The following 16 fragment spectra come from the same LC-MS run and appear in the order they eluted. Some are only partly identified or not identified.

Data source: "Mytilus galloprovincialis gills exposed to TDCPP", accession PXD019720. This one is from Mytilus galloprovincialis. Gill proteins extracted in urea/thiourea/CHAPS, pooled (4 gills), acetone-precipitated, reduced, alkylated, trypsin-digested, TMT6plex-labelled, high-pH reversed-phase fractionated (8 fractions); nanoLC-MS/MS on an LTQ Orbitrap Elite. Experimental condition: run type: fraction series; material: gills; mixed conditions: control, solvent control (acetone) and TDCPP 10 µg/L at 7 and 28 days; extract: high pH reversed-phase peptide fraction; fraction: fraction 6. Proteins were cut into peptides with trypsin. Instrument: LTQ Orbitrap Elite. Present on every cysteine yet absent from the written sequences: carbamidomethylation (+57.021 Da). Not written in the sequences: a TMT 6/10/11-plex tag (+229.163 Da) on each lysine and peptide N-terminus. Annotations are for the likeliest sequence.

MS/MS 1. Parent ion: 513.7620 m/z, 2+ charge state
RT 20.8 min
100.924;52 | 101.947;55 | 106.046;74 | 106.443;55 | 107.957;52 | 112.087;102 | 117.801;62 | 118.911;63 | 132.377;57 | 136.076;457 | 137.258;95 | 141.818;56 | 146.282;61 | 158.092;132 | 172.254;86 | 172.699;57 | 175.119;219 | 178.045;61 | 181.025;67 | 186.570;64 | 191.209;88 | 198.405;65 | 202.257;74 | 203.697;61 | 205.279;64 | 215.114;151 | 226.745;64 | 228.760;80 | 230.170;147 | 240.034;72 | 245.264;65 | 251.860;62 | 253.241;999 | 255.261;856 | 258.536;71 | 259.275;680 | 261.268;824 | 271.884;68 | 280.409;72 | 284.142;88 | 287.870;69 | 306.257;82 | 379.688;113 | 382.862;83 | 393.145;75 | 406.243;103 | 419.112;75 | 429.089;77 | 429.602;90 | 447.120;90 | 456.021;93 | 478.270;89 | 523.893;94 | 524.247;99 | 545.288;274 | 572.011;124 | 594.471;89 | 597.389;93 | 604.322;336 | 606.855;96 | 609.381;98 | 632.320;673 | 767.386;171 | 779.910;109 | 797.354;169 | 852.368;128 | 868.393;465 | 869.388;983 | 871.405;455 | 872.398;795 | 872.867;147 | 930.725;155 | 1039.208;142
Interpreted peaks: no ion series assigned
Match: unidentified

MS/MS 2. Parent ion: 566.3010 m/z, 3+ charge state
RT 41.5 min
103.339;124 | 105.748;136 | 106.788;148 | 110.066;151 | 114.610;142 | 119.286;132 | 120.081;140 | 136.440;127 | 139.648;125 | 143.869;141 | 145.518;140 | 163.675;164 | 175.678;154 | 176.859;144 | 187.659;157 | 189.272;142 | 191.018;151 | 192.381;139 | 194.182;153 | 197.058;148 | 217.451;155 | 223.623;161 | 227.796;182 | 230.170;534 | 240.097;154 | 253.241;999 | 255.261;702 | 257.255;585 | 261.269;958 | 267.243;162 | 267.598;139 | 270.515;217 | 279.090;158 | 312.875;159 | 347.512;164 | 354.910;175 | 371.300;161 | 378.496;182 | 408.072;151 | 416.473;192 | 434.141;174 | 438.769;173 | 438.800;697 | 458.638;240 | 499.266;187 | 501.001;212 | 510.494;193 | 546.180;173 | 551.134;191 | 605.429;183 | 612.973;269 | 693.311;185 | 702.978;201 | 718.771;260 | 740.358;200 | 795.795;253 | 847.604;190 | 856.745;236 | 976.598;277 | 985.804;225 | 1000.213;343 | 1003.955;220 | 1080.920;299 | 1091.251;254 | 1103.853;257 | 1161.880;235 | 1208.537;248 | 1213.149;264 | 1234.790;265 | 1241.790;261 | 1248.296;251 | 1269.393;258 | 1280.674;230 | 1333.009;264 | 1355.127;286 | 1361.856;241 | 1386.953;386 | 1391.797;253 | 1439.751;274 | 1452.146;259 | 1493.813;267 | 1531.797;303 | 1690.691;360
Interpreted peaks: no ion series assigned
Match: unidentified

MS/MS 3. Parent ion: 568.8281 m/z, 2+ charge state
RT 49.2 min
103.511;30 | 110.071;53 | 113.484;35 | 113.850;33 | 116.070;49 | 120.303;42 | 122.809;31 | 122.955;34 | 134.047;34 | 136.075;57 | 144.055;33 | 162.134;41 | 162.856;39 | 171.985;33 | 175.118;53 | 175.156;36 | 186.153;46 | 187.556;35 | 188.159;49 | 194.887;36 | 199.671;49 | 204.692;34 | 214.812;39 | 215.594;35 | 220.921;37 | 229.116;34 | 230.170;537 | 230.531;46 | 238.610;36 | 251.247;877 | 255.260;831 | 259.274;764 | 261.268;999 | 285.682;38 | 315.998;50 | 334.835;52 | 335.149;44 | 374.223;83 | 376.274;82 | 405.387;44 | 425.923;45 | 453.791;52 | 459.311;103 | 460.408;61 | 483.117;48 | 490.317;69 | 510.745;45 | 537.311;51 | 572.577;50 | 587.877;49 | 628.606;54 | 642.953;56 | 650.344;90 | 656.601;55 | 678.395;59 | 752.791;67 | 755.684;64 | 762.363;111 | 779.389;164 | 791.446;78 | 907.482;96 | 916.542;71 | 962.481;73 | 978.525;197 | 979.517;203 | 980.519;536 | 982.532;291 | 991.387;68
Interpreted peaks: no ion series assigned
Match: unknown

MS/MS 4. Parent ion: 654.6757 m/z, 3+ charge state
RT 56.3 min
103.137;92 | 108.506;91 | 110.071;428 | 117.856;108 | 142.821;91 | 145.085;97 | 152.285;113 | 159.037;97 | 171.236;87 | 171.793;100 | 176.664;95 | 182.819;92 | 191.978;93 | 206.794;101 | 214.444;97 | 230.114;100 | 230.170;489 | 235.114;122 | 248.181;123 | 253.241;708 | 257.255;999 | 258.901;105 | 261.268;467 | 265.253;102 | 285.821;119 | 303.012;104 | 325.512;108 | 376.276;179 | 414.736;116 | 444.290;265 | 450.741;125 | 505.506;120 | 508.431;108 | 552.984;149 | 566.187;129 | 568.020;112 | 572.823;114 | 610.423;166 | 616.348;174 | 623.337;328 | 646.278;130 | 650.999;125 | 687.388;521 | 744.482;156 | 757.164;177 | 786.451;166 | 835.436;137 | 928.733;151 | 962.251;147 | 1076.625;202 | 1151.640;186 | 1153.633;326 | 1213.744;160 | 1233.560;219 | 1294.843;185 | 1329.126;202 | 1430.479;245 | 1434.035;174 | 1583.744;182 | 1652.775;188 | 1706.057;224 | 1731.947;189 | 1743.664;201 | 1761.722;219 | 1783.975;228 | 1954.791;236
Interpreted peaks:
y1 376.28
y3 623.34
b4 616.35
b5 687.39
b6 786.45
immonium H 110.07
cleaved tag 230.17
Match: ELSGAVSQGGSHSCK - possible, 60%

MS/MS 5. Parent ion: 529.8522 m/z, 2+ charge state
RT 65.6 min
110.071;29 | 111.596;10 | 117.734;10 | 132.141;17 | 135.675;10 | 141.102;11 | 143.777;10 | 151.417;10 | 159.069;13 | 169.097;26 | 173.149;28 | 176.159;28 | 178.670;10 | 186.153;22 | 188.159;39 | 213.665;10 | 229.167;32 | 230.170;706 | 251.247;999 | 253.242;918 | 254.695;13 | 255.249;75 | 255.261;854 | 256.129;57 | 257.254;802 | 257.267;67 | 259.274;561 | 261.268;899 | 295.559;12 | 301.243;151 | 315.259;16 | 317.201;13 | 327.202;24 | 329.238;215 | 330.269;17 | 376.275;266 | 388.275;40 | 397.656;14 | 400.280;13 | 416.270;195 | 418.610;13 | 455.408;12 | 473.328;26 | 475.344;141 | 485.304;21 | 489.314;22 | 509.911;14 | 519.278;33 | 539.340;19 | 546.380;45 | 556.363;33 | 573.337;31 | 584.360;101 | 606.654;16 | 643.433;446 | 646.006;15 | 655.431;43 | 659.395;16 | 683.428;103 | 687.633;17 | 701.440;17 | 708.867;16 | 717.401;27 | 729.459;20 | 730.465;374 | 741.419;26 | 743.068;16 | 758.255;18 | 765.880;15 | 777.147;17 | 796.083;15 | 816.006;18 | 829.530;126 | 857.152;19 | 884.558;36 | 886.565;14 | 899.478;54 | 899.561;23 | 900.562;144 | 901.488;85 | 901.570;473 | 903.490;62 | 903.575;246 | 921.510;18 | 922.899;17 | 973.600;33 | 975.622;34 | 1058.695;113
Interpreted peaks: no ion series assigned
Match: unassigned

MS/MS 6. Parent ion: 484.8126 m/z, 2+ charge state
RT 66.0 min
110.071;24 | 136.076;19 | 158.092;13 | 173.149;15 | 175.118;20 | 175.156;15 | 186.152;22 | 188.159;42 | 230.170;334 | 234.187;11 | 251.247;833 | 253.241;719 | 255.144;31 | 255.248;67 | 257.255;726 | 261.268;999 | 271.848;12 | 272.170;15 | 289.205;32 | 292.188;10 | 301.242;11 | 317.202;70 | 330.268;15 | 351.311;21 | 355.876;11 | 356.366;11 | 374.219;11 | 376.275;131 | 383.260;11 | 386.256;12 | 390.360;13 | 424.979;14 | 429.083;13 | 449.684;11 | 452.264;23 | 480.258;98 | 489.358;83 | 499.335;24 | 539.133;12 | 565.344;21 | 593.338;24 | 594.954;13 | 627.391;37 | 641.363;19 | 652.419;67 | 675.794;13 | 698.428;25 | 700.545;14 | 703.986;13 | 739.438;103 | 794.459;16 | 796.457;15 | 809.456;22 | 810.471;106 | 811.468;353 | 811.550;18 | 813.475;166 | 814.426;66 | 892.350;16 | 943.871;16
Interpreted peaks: no ion series assigned
Match: no peptide assigned

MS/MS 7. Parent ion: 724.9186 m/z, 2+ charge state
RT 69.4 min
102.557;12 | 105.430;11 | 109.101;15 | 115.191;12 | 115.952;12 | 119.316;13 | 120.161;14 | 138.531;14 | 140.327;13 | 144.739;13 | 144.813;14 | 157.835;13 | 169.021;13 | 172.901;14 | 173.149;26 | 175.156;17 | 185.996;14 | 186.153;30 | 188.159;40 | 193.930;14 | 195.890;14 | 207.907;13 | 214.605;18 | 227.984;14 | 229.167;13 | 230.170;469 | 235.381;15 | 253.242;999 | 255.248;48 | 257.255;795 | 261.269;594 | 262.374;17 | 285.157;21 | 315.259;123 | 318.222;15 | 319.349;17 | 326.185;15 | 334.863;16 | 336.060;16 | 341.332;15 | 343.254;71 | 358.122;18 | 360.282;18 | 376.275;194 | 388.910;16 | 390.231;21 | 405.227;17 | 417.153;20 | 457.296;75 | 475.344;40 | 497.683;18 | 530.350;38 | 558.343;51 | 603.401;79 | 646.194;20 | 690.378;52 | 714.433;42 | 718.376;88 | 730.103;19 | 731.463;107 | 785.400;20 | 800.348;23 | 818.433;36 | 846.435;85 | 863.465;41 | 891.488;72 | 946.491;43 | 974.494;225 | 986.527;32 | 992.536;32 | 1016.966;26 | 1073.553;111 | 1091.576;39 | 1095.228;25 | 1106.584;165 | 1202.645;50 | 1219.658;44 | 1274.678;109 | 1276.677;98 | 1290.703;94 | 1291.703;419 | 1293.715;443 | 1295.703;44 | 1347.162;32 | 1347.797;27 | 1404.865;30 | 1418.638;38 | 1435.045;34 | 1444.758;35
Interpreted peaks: no ion series assigned
Match: no peptide assigned

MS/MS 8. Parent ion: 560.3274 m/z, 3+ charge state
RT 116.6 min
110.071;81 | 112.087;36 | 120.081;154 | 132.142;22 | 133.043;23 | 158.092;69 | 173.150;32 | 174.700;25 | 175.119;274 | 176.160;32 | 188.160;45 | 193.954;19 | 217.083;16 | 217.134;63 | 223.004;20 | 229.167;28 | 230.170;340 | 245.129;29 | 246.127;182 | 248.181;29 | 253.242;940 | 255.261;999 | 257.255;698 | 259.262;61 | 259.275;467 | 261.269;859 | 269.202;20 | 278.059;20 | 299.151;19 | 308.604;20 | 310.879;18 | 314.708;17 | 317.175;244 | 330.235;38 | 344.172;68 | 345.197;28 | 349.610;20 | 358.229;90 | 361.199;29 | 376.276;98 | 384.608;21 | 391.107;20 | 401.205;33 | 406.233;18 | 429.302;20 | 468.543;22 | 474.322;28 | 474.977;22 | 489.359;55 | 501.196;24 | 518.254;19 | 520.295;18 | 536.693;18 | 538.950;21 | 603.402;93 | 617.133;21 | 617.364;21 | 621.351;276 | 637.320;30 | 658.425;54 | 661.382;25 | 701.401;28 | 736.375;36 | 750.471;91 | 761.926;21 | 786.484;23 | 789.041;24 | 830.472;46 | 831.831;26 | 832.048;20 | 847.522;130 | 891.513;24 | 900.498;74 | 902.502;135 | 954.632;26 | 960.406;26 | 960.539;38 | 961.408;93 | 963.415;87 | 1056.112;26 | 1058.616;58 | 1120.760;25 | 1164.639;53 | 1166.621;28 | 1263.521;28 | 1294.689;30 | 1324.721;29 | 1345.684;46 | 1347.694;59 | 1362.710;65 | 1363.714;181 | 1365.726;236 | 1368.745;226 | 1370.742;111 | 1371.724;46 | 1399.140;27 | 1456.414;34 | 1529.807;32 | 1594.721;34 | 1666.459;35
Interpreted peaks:
y1 175.12
y2 361.20
y4 621.35
y5 736.38
y8(2+) 661.38
b1 358.23
b5 1058.62
y1-17 158.09
y2-17 344.17
y3-17(2+) 246.13
a1 330.24
a2 429.30
immonium R-17 112.09
immonium F 120.08
cleaved tag 230.17
Match: QVKEDIFWR - likely, 65%

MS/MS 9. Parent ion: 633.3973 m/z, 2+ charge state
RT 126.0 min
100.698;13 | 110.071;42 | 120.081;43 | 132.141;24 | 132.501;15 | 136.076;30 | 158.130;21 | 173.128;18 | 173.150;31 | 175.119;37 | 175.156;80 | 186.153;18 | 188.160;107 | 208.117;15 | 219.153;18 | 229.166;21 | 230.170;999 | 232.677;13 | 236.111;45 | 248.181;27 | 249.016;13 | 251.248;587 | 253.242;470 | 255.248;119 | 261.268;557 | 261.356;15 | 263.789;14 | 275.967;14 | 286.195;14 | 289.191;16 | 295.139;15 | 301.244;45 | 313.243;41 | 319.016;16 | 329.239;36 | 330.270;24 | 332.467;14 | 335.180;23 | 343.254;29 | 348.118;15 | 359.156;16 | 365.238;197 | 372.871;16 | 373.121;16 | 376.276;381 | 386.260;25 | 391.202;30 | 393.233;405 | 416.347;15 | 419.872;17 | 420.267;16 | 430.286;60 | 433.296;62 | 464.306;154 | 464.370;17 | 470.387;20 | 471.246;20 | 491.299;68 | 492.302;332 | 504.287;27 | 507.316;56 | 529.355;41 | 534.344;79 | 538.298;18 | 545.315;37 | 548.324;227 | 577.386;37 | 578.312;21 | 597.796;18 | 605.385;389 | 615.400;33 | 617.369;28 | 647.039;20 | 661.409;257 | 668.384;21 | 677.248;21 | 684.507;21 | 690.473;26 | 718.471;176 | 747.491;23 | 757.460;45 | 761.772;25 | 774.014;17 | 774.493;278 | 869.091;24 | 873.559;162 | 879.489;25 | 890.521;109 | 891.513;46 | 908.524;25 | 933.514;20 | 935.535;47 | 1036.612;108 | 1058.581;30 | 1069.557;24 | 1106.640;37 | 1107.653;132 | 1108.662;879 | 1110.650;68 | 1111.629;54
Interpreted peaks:
y1 376.28
y2 433.30
y3 548.32
y4 661.41
y5 774.49
b1 329.24
b2 492.30
b3 605.39
b4 718.47
b6 890.52
y5-17 757.46
a1 301.24
a2 464.31
a3 577.39
a4 690.47
immonium Y 136.08
cleaved tag 230.17
Match: VYLIDGK - possible, 40%; alternatively VYILDGK - possible, 40%
The I/L forms fit the peaks equally well.

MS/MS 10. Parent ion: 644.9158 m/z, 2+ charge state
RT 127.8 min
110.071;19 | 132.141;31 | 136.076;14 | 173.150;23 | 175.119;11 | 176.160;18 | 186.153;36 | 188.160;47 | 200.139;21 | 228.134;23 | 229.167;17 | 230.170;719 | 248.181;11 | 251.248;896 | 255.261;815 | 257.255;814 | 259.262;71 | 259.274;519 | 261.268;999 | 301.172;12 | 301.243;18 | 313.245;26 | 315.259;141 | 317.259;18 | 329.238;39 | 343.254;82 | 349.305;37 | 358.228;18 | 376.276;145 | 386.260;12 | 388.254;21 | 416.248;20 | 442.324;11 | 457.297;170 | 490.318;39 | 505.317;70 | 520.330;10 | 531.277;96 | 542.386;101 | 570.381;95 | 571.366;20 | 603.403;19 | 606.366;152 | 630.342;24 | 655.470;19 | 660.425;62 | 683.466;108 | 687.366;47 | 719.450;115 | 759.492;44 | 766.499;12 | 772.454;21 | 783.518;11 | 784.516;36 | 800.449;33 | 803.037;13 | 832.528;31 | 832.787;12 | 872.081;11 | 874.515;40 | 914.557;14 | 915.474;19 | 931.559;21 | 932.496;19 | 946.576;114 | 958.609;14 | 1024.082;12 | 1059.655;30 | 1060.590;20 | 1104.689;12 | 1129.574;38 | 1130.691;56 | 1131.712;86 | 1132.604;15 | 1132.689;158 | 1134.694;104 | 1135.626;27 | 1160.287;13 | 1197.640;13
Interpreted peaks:
y1 376.28
y2 505.32
y3 606.37
y4 719.45
y5 832.53
y6 946.58
b1 343.25
b2 457.30
b3 570.38
b4 683.47
b5 784.52
b5-18 766.50
a1 315.26
a3 542.39
a4 655.47
cleaved tag 230.17
Match: INILTEK - likely, 80%

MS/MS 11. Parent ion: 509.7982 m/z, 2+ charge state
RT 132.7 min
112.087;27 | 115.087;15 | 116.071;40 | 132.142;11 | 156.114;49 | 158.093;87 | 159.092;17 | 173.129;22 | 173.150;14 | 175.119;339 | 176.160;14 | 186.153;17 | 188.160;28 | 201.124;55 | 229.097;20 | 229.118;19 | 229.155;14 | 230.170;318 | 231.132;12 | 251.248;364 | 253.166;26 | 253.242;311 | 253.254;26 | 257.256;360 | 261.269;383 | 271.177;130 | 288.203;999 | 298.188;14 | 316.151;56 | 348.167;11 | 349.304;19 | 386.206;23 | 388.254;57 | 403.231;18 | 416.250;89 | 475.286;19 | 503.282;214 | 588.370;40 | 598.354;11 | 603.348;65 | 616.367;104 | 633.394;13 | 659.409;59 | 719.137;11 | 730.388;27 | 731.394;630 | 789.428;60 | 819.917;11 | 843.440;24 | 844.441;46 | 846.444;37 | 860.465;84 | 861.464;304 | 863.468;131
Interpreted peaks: no ion series assigned
Match: unidentified

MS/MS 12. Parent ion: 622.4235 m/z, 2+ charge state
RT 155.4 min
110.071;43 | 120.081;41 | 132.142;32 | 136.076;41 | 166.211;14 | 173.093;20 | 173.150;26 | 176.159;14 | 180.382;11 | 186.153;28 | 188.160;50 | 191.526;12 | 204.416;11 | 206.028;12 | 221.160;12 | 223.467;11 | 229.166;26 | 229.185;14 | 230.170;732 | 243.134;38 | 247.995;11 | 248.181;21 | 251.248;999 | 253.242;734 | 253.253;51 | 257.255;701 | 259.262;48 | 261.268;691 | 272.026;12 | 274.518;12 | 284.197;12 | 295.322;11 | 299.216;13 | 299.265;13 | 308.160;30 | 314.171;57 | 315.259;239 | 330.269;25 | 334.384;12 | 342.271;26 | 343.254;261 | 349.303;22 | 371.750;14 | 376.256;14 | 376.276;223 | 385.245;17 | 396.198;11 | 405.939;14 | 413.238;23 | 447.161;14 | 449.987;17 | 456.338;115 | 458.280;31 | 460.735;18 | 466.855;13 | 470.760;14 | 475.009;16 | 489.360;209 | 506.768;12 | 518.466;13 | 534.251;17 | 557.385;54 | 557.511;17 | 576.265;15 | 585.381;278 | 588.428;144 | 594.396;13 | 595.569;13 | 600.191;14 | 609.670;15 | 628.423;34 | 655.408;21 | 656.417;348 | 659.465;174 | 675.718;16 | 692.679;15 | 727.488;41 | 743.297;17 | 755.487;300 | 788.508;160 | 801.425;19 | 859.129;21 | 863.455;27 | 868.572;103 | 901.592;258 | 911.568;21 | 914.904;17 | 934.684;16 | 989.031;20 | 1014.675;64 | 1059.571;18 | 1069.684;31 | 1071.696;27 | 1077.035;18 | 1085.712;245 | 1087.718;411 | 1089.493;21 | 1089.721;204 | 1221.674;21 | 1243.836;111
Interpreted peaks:
y1 376.28
y2 489.36
y3 588.43
y4 659.47
y5 788.51
y6 901.59
b1 343.25
b2 456.34
b3 585.38
b4 656.42
b5 755.49
b6 868.57
a1 315.26
a3 557.39
a4 628.42
a5 727.49
prec 1243.84
AVL internal 284.20
LEA internal 314.17
LEAV internal 413.24
cleaved tag 230.17
Match: ILEAVLK - probable, 85%

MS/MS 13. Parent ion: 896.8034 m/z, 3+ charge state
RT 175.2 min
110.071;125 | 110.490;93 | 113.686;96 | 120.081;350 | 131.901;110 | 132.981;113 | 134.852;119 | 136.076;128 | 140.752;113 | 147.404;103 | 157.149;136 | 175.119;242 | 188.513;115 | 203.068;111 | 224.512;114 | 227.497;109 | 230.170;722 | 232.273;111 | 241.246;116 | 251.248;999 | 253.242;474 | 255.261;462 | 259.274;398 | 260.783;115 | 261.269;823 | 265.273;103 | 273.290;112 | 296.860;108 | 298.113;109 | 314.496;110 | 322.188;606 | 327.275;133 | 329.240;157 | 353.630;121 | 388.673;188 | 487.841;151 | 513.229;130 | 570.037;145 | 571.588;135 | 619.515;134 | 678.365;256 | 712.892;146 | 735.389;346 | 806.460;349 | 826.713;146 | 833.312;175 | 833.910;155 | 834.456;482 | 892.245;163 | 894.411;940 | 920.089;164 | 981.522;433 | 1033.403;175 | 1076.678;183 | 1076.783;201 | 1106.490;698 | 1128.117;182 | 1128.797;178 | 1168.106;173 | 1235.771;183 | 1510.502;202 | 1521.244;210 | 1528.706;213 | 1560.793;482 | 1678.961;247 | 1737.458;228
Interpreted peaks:
y1 175.12
y2 322.19
y7 894.41
y9 1106.49
y11 1560.79
b1 329.24
b4 678.37
b5 735.39
b6 834.46
b7 981.52
a6 806.46
immonium F 120.08
immonium Y 136.08
cleaved tag 230.17
Match: VGYEGVFFPKPDSPCLDFR - confident, 98%
From protein: Nocturnin (AM593_05342, A0A3R5Q134)

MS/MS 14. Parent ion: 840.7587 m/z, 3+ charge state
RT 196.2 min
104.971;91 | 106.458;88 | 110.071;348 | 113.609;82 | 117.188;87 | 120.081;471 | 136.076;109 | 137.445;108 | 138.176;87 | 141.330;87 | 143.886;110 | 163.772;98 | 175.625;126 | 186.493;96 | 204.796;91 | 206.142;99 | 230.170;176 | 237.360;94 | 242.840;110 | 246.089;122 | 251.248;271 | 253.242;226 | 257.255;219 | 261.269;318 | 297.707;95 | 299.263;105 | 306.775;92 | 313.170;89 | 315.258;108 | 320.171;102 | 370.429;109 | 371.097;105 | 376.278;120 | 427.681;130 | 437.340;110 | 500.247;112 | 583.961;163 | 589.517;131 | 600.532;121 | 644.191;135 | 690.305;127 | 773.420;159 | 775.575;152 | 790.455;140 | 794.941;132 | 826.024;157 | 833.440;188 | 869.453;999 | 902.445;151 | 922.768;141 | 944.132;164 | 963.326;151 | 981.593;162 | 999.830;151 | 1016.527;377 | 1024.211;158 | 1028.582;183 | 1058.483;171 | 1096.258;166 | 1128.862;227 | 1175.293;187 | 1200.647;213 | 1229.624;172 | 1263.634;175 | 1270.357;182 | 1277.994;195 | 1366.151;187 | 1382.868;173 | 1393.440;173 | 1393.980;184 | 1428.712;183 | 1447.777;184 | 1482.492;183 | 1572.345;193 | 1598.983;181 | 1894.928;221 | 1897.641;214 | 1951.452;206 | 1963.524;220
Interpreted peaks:
y10 1058.48
b6 869.45
b7 1016.53
b9 1200.65
a1 315.26
immonium F 120.08
immonium Y 136.08
cleaved tag 230.17
Match: IPNEADFLAVYSTSPGYGSFR - possible, 60%

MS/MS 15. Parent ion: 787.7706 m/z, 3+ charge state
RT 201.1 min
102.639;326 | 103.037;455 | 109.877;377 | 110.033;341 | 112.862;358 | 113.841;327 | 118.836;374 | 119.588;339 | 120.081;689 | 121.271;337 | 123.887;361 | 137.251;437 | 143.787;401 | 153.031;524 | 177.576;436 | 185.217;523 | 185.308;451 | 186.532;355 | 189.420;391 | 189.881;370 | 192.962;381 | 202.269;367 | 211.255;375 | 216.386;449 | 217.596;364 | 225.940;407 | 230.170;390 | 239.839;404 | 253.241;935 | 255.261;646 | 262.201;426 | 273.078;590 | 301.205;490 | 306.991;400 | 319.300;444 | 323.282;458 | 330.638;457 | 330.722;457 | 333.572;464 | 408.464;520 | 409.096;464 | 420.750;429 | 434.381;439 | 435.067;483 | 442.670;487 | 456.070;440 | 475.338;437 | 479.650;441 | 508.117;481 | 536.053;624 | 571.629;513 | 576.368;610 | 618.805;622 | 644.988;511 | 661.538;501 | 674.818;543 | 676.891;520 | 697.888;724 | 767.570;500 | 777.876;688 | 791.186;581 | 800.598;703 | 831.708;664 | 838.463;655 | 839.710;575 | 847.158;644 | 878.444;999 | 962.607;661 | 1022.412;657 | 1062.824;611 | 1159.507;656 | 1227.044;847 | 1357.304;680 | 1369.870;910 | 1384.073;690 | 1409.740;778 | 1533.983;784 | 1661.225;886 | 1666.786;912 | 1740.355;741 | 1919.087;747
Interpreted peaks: no ion series assigned
Match: unassigned

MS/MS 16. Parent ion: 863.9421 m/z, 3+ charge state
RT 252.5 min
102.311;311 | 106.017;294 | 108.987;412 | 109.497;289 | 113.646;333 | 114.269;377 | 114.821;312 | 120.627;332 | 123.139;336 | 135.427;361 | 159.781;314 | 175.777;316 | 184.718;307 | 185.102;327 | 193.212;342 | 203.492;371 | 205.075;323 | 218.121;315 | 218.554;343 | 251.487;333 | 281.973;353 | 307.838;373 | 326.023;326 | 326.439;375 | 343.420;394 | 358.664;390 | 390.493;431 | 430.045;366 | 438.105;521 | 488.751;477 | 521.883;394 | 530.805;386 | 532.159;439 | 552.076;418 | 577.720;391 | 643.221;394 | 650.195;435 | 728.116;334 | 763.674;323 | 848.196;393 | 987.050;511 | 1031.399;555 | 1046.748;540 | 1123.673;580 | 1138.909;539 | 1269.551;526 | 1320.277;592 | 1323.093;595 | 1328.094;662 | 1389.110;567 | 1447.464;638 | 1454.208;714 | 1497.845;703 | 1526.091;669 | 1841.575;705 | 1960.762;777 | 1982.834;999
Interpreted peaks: no ion series assigned
Match: unassigned